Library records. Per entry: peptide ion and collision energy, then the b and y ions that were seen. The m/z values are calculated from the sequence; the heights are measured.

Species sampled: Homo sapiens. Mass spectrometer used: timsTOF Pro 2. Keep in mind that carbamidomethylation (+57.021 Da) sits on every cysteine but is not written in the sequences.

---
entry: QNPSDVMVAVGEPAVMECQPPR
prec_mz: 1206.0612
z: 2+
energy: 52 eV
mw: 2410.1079
mass: [641.29,772.33,786.36,871.40,917.40,942.43,1041.50,1098.52,1184.56,1227.57,1370.62,1469.69]
rel_int: [81,95,54,43,47,48,96,100,47,99,11,48]
annotation: ["b6","b7","y6","b8","y7","b9","b10","b11","y10","b12","y12","y13"]

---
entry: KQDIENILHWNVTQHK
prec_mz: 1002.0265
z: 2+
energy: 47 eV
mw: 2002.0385
mass: [284.17,412.23,513.28,612.35,614.31,726.39,841.44,954.53,1049.53,1091.58,1162.61,1391.71]
rel_int: [94,81,77,75,40,73,87,69,100,75,75,49]
annotation: ["y2","y3","y4","y5","b5","y6","b7","b8","y8","b9","y9","b11"]

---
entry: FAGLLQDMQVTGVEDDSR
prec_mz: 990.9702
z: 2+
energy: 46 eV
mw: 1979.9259
mass: [377.18,492.20,502.30,621.25,720.32,777.34,878.39,1004.49,1103.56,1105.51,1360.69,1479.64]
rel_int: [100,55,73,55,22,75,65,56,55,17,87,26]
annotation: ["y3","y4","b5","y5","y6","y7","y8","b9","b10","y10","b13","y13"]

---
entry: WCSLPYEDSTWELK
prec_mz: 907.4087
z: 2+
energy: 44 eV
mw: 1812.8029
mass: [260.20,347.12,389.24,434.15,547.23,575.32,644.29,676.37,1007.47,1170.53,1267.58,1380.67,1467.70,1667.70]
rel_int: [65,100,89,54,86,49,61,79,47,19,58,47,29,36]
annotation: ["y2","b2","y3","b3","b4","y4","b5","y5","y8","y9","y10","y11","y12","b13"]

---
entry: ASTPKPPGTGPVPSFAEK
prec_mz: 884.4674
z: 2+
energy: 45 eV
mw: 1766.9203
mass: [582.32,678.35,679.38,931.49,1090.59,1283.66]
rel_int: [91,66,61,100,50,72]
annotation: ["b6","y6","b7","y9","b12","y13"]

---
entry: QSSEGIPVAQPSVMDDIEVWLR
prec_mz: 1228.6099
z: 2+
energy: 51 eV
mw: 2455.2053
mass: [489.19,602.28,699.33,702.39,815.48,997.49,1045.53,1280.65,1459.72]
rel_int: [48,100,43,58,66,50,57,52,19]
annotation: ["b5","b6","b7","y5","y6","b10","y8","b13","y12"]

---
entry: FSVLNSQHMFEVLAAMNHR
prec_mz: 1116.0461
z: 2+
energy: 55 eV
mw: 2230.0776
mass: [426.22,557.26,699.34,812.42,1044.49,1318.64]
rel_int: [100,42,63,76,39,28]
annotation: ["y3","y4","y6","y7","b9","y11"]

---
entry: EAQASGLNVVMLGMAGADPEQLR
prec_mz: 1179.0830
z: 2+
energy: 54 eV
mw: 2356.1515
mass: [416.26,487.21,642.36,657.32,757.38,771.36,828.42,870.43,885.44,956.48,969.50,1087.52,1144.54,1213.62,1257.63,1388.67]
rel_int: [42,100,89,57,28,46,43,52,97,27,48,46,58,18,18,28]
annotation: ["y3","b5","y5","b7","y6","b8","y7","b9","y8","y9","b10","y10","y11","b12","y12","y13"]

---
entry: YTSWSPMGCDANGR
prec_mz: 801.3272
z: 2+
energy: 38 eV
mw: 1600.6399
mass: [417.22,532.25,625.26,692.28,722.31,749.30,880.34,910.38,977.39,1064.42,1250.50,1337.54]
rel_int: [26,32,16,24,56,22,17,39,100,32,44,15]
annotation: ["y4","y5","b5","y6","b6","y7","y8","b8","y9","y10","y11","y12"]

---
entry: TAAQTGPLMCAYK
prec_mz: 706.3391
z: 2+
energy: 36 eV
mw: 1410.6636
mass: [372.19,381.21,541.24,672.28,882.42,939.44,1040.49,1168.55]
rel_int: [90,78,49,38,100,78,59,22]
annotation: ["b4","y3","y4","y5","y7","y8","y9","y10"]

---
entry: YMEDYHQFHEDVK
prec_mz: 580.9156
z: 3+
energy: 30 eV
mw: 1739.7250
mass: [246.18,361.21,424.15,484.18,490.25,520.25,539.18,601.78,627.31,659.30,723.82,748.28,774.38,789.34,902.44,1039.50]
rel_int: [34,63,32,55,19,46,28,73,37,20,66,13,12,100,28,27]
annotation: ["y2","y3","b3","b7(2+)","y4","y8(2+)","b4","y9(2+)","y5","y10(2+)","y11(2+)","b11(2+)","y6","y12(2+)","y7","y8"]

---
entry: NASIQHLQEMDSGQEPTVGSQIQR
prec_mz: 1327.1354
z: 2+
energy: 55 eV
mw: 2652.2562
mass: [631.35,688.37,764.40,892.46,1021.51,1114.59,1267.57]
rel_int: [100,77,58,27,38,19,40]
annotation: ["y5","y6","b7","b8","b9","y10","b11"]

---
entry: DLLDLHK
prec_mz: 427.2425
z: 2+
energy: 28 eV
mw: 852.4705
mass: [284.17,342.20,397.26,512.28,625.37,707.37]
rel_int: [32,32,27,64,100,43]
annotation: ["y2","b3","y3","y4","y5","b6"]

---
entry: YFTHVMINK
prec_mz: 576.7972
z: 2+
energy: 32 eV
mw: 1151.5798
mass: [505.28,549.25,604.35,648.31,741.41,779.35,842.46,989.52]
rel_int: [86,94,96,83,57,62,100,83]
annotation: ["y4","b4","y5","b5","y6","b6","y7","y8"]